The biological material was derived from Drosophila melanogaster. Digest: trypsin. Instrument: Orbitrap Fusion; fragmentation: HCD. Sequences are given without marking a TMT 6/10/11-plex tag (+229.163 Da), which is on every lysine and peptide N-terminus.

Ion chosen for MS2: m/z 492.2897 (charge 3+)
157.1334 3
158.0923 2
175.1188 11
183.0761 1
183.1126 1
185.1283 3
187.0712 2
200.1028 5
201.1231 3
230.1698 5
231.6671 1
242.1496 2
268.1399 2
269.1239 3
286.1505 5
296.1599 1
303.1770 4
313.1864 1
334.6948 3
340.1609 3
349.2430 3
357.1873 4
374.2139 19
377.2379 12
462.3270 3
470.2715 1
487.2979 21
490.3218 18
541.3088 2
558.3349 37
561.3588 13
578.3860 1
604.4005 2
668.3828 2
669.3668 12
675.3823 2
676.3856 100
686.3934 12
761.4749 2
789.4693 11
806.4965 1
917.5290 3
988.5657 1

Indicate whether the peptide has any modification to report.
No, there is none to report.

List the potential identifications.
FIADLQALAQR
Conf.: almost certain, 99%

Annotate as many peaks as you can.
676.3856	b(4)
558.3349	y(5)
487.2979	y(4)
374.2139	y(3)
490.3218	b(2)
561.3588	b(3)
669.3668	y(6)-NH3
686.3934	y(6)
377.2379	b(1)
789.4693	b(5)
175.1188	y(1)
286.1505	y(2)-NH3
230.1698	cleaved tag
200.1028	int. QA
357.1873	y(3)-NH3
303.1770	y(2)
917.5290	b(6)
157.1334	int. IA-CO
349.2430	a(1)
185.1283	int. IA
462.3270	a(2)
761.4749	a(5)
242.1496	int. LQ
158.0923	y(1)-NH3
541.3088	y(5)-NH3
187.0712	int. AD
988.5657	b(7)
470.2715	y(4)-NH3
313.1864	int. LQA

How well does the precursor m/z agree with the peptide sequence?
By calculation the m/z is 492.2908, which means an error of -2.3 ppm.